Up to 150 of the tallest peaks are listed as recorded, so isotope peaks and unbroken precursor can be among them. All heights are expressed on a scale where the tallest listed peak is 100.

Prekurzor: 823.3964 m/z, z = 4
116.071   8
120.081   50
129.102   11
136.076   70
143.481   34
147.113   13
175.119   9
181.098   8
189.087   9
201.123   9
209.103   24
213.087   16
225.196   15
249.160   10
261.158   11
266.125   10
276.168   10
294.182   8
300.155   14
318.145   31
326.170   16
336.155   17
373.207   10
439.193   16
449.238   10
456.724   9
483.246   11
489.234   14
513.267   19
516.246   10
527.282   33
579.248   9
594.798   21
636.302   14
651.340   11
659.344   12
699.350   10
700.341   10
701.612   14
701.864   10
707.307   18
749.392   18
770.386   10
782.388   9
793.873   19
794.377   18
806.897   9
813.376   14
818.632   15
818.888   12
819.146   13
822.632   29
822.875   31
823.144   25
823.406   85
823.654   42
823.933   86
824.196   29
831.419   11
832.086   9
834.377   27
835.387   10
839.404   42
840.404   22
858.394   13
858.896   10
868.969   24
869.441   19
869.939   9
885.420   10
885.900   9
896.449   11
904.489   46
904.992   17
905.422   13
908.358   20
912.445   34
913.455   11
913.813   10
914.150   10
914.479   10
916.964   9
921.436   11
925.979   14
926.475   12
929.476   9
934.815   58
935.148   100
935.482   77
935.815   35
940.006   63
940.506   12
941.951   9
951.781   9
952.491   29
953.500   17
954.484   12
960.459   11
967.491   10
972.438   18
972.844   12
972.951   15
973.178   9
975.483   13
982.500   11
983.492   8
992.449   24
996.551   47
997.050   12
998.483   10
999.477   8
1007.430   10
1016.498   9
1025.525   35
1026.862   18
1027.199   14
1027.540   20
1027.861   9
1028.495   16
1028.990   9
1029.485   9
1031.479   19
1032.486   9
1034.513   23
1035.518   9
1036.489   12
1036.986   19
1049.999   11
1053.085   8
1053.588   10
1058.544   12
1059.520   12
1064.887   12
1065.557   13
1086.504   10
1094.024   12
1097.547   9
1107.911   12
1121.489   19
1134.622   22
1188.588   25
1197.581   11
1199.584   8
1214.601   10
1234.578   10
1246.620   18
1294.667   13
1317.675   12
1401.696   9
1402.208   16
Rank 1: [Acetyl]-IIDDLENKTMADNAELDIIESAWM[Oxidation]QPEK
How sure: 0.30
Ion assignments:
- 129.102: y1-H2O
- 147.113: y1
- 373.207: y3
- 483.246: b8-H2O++
- 770.386: y6-CH4SO
- 793.873: b14++
- 794.377: b14++ isotope
- 818.888: parent-H2O++++
- 819.146: parent-H2O++++ isotope
- 834.377: y6
- 835.387: y6 isotope
- 858.394: b15++
- 858.896: b15++ isotope
- 905.422: y7
- 972.438: b17++
- 992.449: y8
- 1121.489: y9
- 1197.581: b10-H2O
- 1234.578: y10

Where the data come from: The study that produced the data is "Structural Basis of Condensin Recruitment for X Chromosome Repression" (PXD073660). The specimen is from Caenorhabditis elegans. enzyme=trypsin. The data come from Orbitrap Ascend.